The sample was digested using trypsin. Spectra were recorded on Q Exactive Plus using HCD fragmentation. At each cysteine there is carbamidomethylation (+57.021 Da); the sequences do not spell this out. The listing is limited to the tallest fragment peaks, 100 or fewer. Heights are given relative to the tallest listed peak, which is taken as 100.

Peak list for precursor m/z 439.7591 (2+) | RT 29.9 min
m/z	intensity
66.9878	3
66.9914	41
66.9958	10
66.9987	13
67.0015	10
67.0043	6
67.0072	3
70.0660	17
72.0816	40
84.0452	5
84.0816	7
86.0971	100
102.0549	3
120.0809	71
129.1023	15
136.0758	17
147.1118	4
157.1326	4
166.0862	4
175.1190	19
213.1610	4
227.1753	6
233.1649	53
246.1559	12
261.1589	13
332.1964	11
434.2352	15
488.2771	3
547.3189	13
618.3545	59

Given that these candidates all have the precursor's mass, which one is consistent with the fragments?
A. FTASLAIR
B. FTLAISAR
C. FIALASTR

Best fit: C

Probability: 99%
Fragment ions: {"175.1190": "y1", "434.2352": "y4", "547.3189": "y5", "618.3545": "y6", "261.1589": "b2", "332.1964": "b3", "233.1649": "a2", "86.0971": "Imm-L/I", "120.0809": "Imm-F"}